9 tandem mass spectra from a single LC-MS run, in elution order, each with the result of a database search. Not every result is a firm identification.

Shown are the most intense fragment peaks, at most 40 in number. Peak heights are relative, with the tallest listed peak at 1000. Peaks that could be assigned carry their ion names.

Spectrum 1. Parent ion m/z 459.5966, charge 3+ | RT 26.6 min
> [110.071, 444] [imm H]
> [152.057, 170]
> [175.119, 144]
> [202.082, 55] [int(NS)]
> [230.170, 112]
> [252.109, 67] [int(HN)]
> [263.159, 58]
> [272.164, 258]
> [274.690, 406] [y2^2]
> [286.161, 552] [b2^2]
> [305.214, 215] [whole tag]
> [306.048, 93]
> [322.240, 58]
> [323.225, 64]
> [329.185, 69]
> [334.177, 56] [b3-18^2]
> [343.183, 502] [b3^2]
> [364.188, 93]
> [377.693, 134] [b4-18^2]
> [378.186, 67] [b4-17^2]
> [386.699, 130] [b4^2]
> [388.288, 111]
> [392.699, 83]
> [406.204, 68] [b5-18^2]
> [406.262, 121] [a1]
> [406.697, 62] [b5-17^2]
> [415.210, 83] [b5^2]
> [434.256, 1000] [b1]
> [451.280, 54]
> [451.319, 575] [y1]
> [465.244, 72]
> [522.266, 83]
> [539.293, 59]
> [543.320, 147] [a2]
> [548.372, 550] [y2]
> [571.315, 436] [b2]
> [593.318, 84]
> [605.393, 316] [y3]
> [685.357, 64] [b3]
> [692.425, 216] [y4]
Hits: {"(+304.21)-EHNSGPK(+304.21)": "99%"}
Precursor mass error: -1.8 ppm | Share of listed intensity explained: 79% | Organism: Mus musculus

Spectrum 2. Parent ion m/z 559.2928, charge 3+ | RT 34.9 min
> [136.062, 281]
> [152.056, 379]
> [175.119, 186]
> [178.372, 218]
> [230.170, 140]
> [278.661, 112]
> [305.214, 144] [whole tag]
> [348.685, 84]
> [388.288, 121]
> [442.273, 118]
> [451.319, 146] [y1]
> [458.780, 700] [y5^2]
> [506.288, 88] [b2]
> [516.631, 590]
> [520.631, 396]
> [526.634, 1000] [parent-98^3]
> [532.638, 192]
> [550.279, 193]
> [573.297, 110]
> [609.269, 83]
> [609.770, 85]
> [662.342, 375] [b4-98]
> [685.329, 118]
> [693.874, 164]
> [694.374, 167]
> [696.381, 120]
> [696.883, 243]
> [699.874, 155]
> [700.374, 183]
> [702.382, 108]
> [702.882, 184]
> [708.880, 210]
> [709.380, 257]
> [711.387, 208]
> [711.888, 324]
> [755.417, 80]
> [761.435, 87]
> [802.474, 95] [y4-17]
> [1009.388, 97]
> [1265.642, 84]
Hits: {"(+304.21)-SNSS(+79.97)PPRDK(+304.21)": "65%", "(+304.21)-SNS(+79.97)SPPRDK(+304.21)": "20%"}
Organism: Mus musculus

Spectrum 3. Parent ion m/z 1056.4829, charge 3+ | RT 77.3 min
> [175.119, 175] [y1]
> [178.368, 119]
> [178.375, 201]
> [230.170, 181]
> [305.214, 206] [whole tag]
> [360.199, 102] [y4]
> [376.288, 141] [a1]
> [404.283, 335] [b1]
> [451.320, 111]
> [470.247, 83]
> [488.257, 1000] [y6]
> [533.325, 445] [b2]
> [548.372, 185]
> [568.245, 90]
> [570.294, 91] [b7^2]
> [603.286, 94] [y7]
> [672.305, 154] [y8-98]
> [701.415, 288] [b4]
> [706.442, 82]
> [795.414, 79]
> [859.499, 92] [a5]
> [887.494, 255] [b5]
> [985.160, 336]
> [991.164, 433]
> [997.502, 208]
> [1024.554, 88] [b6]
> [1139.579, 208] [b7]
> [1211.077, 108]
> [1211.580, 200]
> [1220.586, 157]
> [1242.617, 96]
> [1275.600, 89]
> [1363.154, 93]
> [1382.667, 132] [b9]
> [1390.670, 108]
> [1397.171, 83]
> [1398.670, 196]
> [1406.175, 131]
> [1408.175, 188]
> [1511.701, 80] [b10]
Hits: {"(+304.21)-VEPAWHDQDETS(+79.97)SVK(+304.21)S(+79.97)DGAGGAR": "40%", "(+304.21)-VEPAWHDQDETSS(+79.97)VK(+304.21)S(+79.97)DGAGGAR": "35%", "(+304.21)-VEPAWHDQDET(+79.97)SSVK(+304.21)S(+79.97)DGAGGAR": "15%", "(+304.21)-VEPAWHDQDETS(+79.97)S(+79.97)VK(+304.21)SDGAGGAR": "5%"}
Organism: Mus musculus

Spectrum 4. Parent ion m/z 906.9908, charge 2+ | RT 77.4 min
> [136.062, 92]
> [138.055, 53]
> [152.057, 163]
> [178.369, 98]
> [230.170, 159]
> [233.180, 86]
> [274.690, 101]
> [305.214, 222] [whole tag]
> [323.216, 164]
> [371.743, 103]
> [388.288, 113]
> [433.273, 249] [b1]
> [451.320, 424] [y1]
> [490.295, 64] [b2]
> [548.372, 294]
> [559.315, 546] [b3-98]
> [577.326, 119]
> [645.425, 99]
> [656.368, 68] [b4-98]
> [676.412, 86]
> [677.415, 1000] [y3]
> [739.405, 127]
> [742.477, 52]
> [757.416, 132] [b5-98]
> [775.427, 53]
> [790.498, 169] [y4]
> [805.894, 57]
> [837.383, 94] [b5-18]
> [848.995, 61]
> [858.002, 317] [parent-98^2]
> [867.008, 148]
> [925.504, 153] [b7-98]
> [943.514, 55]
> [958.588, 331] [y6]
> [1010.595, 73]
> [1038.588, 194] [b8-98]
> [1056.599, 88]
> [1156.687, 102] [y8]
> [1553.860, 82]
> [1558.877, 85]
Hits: {"(+304.21)-QGS(+79.97)PTPALPEK(+304.21)": "95%"}
Precursor mass error: -0.5 ppm | Share of listed intensity explained: 61% | Organism: Mus musculus

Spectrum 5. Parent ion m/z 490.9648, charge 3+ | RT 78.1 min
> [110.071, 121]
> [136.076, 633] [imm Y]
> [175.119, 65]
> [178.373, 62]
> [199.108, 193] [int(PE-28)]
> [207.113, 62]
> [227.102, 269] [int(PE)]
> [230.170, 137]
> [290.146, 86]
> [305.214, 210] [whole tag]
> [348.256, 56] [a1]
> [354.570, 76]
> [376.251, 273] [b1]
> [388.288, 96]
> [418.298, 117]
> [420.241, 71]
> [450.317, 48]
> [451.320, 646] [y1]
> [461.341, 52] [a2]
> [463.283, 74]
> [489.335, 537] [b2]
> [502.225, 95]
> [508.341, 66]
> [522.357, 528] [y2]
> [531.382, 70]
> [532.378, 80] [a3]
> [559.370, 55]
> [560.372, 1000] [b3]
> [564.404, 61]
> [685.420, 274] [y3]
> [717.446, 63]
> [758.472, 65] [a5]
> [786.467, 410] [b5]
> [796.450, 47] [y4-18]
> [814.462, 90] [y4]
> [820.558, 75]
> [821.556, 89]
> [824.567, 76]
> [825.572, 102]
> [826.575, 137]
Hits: {"(+304.21)-ALAPEYAK(+304.21)": "99%"}
Precursor mass error: -0.9 ppm | Share of listed intensity explained: 74% | Organism: Mus musculus

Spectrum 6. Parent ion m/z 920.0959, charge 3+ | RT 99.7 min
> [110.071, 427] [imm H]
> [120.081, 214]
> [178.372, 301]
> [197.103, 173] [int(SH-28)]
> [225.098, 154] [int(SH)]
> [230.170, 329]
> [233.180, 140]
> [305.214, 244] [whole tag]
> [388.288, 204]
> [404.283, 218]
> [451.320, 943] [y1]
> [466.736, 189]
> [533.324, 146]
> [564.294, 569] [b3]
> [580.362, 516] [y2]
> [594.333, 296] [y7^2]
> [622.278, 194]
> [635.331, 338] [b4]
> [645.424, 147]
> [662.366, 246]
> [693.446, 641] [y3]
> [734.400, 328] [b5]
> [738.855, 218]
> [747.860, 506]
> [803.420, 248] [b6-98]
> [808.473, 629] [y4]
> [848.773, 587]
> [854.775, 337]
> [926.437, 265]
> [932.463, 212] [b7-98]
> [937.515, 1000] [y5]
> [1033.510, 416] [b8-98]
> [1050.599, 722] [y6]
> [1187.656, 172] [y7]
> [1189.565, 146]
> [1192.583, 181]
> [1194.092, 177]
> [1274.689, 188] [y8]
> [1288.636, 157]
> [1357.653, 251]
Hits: {"(+304.21)-GSDAVS(+79.97)ETSS(+79.97)VSHIEDLEK(+304.21)": "55%", "(+304.21)-GSDAVS(+79.97)ETS(+79.97)SVSHIEDLEK(+304.21)": "30%", "(+304.21)-GSDAVS(+79.97)ET(+79.97)SSVSHIEDLEK(+304.21)": "5%"}
Organism: Mus musculus

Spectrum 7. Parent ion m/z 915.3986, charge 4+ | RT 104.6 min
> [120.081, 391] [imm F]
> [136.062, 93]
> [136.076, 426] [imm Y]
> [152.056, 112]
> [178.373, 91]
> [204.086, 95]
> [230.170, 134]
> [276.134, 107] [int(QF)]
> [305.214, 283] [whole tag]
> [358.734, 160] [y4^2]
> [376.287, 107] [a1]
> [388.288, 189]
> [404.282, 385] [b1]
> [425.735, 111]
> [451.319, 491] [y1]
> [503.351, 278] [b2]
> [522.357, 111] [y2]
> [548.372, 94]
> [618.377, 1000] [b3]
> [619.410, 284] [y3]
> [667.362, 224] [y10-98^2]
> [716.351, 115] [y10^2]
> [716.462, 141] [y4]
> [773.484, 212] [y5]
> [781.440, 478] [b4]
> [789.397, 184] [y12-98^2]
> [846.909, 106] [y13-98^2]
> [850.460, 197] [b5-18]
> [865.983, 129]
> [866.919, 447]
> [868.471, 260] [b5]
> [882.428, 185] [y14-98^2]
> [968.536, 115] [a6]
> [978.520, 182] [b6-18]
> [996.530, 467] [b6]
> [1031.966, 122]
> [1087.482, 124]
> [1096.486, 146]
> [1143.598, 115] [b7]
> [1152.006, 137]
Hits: {"(+304.21)-VVDYSQFQES(+79.97)DDADEDYGRDS(+79.97)GPPAK(+304.21)": "99%"}
Precursor mass error: -0.8 ppm | Share of listed intensity explained: 78% | Organism: Mus musculus

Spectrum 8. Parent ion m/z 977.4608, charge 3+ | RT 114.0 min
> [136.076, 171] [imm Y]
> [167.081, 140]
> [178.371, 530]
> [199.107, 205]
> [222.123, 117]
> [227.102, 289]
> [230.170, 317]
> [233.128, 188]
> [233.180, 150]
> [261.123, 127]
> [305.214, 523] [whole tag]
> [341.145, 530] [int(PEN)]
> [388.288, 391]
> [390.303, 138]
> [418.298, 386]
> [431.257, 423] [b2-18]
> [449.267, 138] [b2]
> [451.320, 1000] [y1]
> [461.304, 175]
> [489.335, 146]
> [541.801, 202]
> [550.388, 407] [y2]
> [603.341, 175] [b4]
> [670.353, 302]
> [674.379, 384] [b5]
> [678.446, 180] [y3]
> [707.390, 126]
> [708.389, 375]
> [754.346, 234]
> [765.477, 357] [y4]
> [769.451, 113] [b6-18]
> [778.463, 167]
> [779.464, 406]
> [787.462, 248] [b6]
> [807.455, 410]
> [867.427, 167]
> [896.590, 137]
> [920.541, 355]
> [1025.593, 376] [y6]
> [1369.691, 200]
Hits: {"(+304.21)-GSPGALS(+79.97)S(+79.97)DSELPENPYSQVK(+304.21)": "40%", "(+304.21)-GSPGALS(+79.97)SDS(+79.97)ELPENPYSQVK(+304.21)": "30%", "(+304.21)-GSPGALSS(+79.97)DS(+79.97)ELPENPYSQVK(+304.21)": "15%"}
Organism: Mus musculus

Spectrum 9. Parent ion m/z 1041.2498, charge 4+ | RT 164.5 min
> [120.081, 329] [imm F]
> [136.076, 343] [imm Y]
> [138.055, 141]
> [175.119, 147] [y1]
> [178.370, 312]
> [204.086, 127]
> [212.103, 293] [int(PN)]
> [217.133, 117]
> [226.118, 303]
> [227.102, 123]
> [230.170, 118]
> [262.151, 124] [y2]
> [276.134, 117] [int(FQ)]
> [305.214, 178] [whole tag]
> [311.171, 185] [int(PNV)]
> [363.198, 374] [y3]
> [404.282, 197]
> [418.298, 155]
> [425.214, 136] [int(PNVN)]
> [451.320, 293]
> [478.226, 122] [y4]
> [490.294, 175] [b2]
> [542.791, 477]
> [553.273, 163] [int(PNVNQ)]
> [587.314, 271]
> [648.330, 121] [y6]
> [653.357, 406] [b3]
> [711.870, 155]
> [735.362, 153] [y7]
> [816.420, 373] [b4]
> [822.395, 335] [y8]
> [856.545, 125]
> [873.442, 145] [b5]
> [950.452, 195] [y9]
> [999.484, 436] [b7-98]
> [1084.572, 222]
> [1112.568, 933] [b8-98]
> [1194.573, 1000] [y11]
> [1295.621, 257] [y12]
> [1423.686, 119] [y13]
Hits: {"(+304.21)-GQYYGGS(+79.97)LPNVNQIGSSSVDLAFQTPFQSSGLDTSR": "85%", "anything else": "15%"}
Precursor mass error: +1.2 ppm | Share of listed intensity explained: 70% | Organism: Mus musculus

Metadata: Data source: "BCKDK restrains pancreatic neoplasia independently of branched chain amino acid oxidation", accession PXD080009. The material is from Mus musculus. Mouse pancreas tissue from a KRAS G12D PanIN model was analysed to study the role of BCKDK and BCKDH complex loss in pancreatic neoplasia. Phosphopeptides were enriched and quantified with TMT 16-plex labelling. Conditions of this sample: material: pancreas tissue; extract: phosphopeptide enrichment (Fe-NTA). The peptides come from proteins digested with trypsin. The instrument in this experiment was Orbitrap Fusion Lumos; ions were fragmented by HCD.